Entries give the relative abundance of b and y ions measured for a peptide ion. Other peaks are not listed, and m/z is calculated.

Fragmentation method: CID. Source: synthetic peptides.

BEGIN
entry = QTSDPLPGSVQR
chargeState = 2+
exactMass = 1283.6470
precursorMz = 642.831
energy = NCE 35
#m/z	intensity (%)	ion
230.11	6	b2+
303.18	10	y2+
322.18	6	y6++
402.25	10	y3+
427.25	19	y8++
432.17	26	b4+
489.28	6	y4+
528.28	6	y10++
529.23	6	b5+
546.30	13	y5+
578.80	6	y11++
756.44	6	y7+
853.49	100	y8+
968.52	10	y9+
1055.55	23	y10+
END

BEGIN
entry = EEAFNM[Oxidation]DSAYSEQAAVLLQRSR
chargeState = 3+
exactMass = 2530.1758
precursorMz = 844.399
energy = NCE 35
#m/z	intensity (%)	ion
262.15	1	y2+
330.13	2	b3+
386.74	3	y6++
436.28	2	y7++
471.80	1	y8++
507.31	2	y9++
571.34	4	y10++
635.86	3	y11++
679.38	24	y12++
738.28	3	b6+
760.91	30	y13++
772.48	4	y6+
796.43	23	y14++
897.46	69	y16++
970.98	52	y17++
1011.37	1	b9+
1028.00	100	y18++
1101.53	25	y19++
1137.05	19	y20++
1261.47	2	b11+
END

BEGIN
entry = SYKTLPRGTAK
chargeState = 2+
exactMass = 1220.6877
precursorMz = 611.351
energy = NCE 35
#m/z	intensity (%)	ion
218.15	5	y2+
251.10	2	b2+
266.66	2	y5++
297.17	2	b5++
319.20	3	y3+
376.22	3	y4+
379.20	6	b3+
422.26	6	y8++
480.25	14	b4+
486.30	54	y9++
532.32	5	y5+
538.30	20	b10++
567.84	14	y10++
593.33	74	b5+
629.37	65	y6+
690.38	2	b6+
742.46	38	y7+
843.50	100	y8+
846.48	5	b7+
903.50	2	b8+
971.60	11	y9+
1004.55	5	b9+
1075.59	14	b10+
END

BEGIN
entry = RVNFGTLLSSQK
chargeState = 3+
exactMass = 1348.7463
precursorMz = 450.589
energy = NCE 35
#m/z	intensity (%)	ion
281.66	5	y5++
338.18	100	b6++
362.20	10	y3+
394.72	22	b7++
449.24	7	y4+
494.78	15	b9++
562.32	32	y5+
574.31	2	b5+
602.33	7	b11++
675.40	12	y6+
788.44	10	b7+
END

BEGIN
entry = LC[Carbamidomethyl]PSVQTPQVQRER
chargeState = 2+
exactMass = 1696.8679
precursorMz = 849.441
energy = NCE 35
#m/z	intensity (%)	ion
274.12	5	b2+
304.16	3	y2+
456.75	4	y7++
460.26	2	y3+
507.28	3	y8++
557.28	3	b5+
571.31	9	y9++
588.32	3	y4+
620.84	10	y10++
664.36	2	y11++
685.33	3	b6+
687.39	4	y5+
712.88	100	y12++
762.39	2	b13++
786.38	13	b7+
792.90	17	y13++
815.45	2	y6+
912.50	17	y7+
1013.55	8	y8+
1141.61	5	y9+
1327.71	1	y11+
1394.72	3	b12+
1424.76	6	y12+
1523.76	20	b13+
END

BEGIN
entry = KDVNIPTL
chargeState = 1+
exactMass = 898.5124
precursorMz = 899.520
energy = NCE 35
#m/z	intensity (%)	ion
330.20	4	y3+
343.20	3	b3+
443.29	1	y4+
457.24	2	b4+
570.32	100	b5+
667.38	4	b6+
768.43	8	b7+
END

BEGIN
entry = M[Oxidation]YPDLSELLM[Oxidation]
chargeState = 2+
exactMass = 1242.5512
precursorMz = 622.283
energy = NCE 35
#m/z	intensity (%)	ion
279.14	33	y2+
311.11	6	b2+
392.22	30	y3+
521.26	39	y4+
523.19	7	b4+
608.30	45	y5+
636.27	30	b5+
721.38	6	y6+
723.30	38	b6+
852.34	37	b7+
933.46	16	y8+
965.43	46	b8+
1078.51	100	b9+
END

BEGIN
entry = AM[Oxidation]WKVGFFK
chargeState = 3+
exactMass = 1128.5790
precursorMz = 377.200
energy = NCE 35
#m/z	intensity (%)	ion
219.08	11	b2+
249.64	3	y4++
267.13	6	b4++
294.18	4	y2+
299.17	7	y5++
316.66	5	b5++
345.18	3	b6++
363.22	4	y6++
405.16	5	b3+
418.71	1	b7++
441.25	5	y3+
456.26	100	y7++
498.27	29	y4+
529.78	26	y8++
533.25	6	b4+
597.34	10	y5+
632.32	2	b5+
END

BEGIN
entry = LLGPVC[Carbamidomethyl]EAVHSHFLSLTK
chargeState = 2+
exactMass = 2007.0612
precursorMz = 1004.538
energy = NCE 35
#m/z	intensity (%)	ion
361.24	2	y3+
448.28	7	y4+
480.32	2	b5+
561.36	5	y5+
620.35	2	y11++
640.35	1	b6+
708.43	7	y6+
724.36	4	b13++
764.88	4	y13++
769.39	2	b7+
780.90	8	b14++
814.42	1	y14++
824.42	7	b15++
840.43	5	b8+
845.49	10	y7+
862.94	29	y15++
880.96	9	b16++
891.45	100	y16++
931.49	15	b17++
932.52	22	y8+
939.50	10	b9+
948.00	7	y17++
1069.58	30	y9+
1076.56	12	b10+
1163.59	7	b11+
1168.65	10	y10+
1239.68	12	y11+
1300.65	4	b12+
1368.73	6	y12+
1447.72	6	b13+
1528.76	9	y13+
1560.80	10	b14+
1647.83	1	b15+
1760.92	2	b16+
1781.90	2	y16+
END

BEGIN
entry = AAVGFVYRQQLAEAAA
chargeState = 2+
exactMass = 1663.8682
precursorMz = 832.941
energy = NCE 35
#m/z	intensity (%)	ion
361.17	2	y4+
432.21	2	y5+
446.24	1	b5+
545.31	4	b6+
560.80	2	b10++
617.34	5	b11++
652.86	10	b12++
673.35	2	y7+
708.37	6	b7+
712.37	1	y13++
717.38	33	b13++
752.90	93	b14++
761.90	2	y14++
788.42	100	b15++
797.42	3	y15++
801.41	5	y8+
864.47	3	b8+
957.51	2	y9+
992.53	3	b9+
1120.57	9	y10+
1233.67	12	b11+
1304.71	8	b12+
1433.75	3	b13+
END

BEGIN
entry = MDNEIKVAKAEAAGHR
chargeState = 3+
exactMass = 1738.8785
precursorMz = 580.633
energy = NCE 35
#m/z	intensity (%)	ion
175.12	8	y1+
185.10	2	y3++
247.07	8	b2+
256.14	4	y5++
312.18	10	y2+
356.18	14	y7++
361.12	7	b3+
369.20	28	y3+
420.23	16	y8++
440.24	40	y4+
451.23	3	b8++
455.75	20	y9++
490.16	22	b4+
505.28	32	y10++
511.27	67	y5+
515.27	9	b9++
550.79	12	b10++
569.33	46	y11++
603.24	46	b5+
615.31	21	b11++
625.87	45	y12++
640.32	58	y6+
650.83	8	b12++
686.35	8	b13++
690.39	28	y13++
711.35	73	y7+
714.86	3	b14++
731.34	7	b6+
747.41	75	y14++
783.39	49	b15++
804.93	100	y15++
830.41	14	b7+
839.45	7	y8+
901.44	21	b8+
910.49	8	y9+
1009.55	5	y10+
1029.54	6	b9+
1100.58	2	b10+
END

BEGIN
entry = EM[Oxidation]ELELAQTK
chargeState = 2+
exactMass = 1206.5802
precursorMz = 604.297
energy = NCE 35
#m/z	intensity (%)	ion
248.16	18	y2+
277.09	7	b2+
345.20	4	y6++
376.22	68	y3+
401.74	1	y7++
406.13	3	b3+
447.26	72	y4+
466.26	3	y8++
519.21	8	b4+
539.78	16	y9++
560.34	100	y5+
648.25	4	b5+
689.38	71	y6+
761.34	7	b6+
802.47	21	y7+
832.38	22	b7+
931.51	24	y8+
960.43	5	b8+
1061.48	12	b9+
1078.54	5	y9+
END